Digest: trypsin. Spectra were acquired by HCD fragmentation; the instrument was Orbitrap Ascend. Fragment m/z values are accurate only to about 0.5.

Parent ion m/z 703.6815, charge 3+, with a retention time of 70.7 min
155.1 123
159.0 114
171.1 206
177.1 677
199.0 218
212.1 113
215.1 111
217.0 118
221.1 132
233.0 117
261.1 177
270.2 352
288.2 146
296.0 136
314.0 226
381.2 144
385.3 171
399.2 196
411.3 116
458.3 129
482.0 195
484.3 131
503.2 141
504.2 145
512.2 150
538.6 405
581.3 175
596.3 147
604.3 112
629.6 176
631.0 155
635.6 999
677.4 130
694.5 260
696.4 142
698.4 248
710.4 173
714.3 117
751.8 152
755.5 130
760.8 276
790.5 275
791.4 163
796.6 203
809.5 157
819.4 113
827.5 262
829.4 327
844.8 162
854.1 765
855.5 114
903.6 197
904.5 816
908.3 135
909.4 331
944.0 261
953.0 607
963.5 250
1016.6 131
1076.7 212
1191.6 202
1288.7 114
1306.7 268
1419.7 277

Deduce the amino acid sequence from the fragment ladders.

With a charge of 3+, the precursor at m/z 703.6815 amounts to 2108.023 Da as a neutral molecule.

y series | from C-terminus | start H2O + H+ (19.018):
y ion 155.1: +136.1 = an unread stretch
y ion 270.2: +115.1 = D
y ion 399.2: +129.0 = E
y ion 512.2: +113.0 = L/I
y ion 698.4: +186.2 = W
y ion 827.5: +129.1 = E
y ion 963.5: +136.0 = an unread stretch
y ion 1076.7: +113.2 = L/I
y ion 1191.6: +114.9 = D
y ion 1306.7: +115.1 = D
y ion 1419.7: +113.0 = L/I
From the last y ion to the whole peptide (MH+): 689.3 = an unread stretch

Partial sequence: [gap 689.3]LDDL[gap 136.0]EWLED[gap 136.1]. Each L may be isoleucine.

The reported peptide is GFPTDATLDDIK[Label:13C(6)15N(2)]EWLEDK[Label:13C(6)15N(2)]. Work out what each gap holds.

GFPTDAT accounts for the 689.3 gap (calc. 689.302).
K[Label:13C(6)15N(2)] accounts for the 136.0 gap (calc. 136.109).
K[Label:13C(6)15N(2)] accounts for the 136.1 gap (calc. 136.109).
Calculated mass 2108.028 Da; observed 2108.023 Da.

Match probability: 0.99
Ion assignments: y16+++ 635.6, y15++ 904.5, y14++ 854.1, a2 177.1, y16++ 953.0, y8++ 538.6, y2 270.2, y11 1419.7, y12++ 760.8, b14-H2O++ 790.5, y10 1306.7, y6 827.5, y16-H2O++ 944.0, y7 963.5, y5 698.4, y8 1076.7, y13++ 796.6, y9 1191.6, y3 399.2, y11++ 710.4, y4 512.2, y9++ 596.3, y3-H2O 381.2, y1 155.1, imm W 159.0, y10-H2O 1288.7